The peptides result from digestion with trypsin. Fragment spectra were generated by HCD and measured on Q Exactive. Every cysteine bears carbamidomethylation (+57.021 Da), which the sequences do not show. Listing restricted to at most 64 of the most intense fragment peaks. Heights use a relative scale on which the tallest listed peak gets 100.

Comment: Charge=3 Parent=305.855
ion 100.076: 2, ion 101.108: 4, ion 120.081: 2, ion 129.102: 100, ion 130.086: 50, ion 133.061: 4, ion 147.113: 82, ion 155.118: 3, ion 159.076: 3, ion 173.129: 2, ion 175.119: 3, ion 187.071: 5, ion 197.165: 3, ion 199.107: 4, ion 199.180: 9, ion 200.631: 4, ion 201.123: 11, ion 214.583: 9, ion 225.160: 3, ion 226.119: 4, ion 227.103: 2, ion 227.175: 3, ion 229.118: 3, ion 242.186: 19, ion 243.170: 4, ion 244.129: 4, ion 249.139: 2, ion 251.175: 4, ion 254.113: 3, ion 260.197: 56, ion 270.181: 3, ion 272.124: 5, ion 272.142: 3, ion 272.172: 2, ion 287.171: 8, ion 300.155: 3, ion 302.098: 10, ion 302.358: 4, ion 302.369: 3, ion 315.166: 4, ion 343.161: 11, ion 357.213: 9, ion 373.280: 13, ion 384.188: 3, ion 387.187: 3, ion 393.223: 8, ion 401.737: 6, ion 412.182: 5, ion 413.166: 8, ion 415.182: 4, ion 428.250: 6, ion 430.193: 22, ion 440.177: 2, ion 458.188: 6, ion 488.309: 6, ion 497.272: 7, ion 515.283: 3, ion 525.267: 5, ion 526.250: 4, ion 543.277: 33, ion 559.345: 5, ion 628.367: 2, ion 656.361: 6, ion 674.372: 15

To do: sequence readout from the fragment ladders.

Precursor: m/z 305.855; charge: 3+; neutral mass: 914.543 Da.

Series: y; read from: C-terminus; start: water plus a proton (19.018):
y1 147.113: +128.095 = K
y2 260.197: +113.084 = L/I
y3 373.280: +113.083 = L/I
y4 488.309: +115.029 = D
y5 559.345: +71.036 = A
y6 674.372: +115.027 = D
Between the last y ion and the whole peptide (MH+): 241.18 = a gap that may be K + L/I (this step gives no order)

Reading the b ions from the N-terminus, with a proton (1.007) as the start:
b2 242.186: +241.179 = a gap that may be K + L/I (this step gives no order)
b3 357.213: +115.027 = D
b4 428.250: +71.037 = A
b5 543.277: +115.027 = D
b6 656.361: +113.084 = L/I
From: last b ion; to: whole peptide (MH+ - H2O); difference: 241.18 = a gap that may be K + L/I (this step gives no order)

These singly charged ions give only part of the sequence: <gap 241.179>DADLLK. Each L may be isoleucine.

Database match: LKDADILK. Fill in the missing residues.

- LK: calculated 241.179, observed 241.179
The peptide's calculated mass is 914.544 Da.

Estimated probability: 0.99
Fragment matches:
147.113,y1
260.197,y2
373.280,y3
488.309,y4
559.345,y5
674.372,y6
401.737,y7++
242.186,b2
357.213,b3
428.250,b4
543.277,b5
272.142,b5++
656.361,b6
129.102,y1-H2O
130.086,y1-NH3
243.170,y2-NH3
393.223,y7-NH3++
225.160,b2-NH3
525.267,b5-H2O
526.250,b5-NH3
515.283,a5
628.367,a6
159.076,DA-CO internal
187.071,DA internal
199.180,IL-CO internal
201.123,DI-CO internal
227.175,IL internal
229.118,DI internal
244.129,KD internal
300.155,ADI internal
302.098,DAD internal
315.166,KDA internal
415.182,DADI internal
430.193,KDAD internal
101.108,imm(K)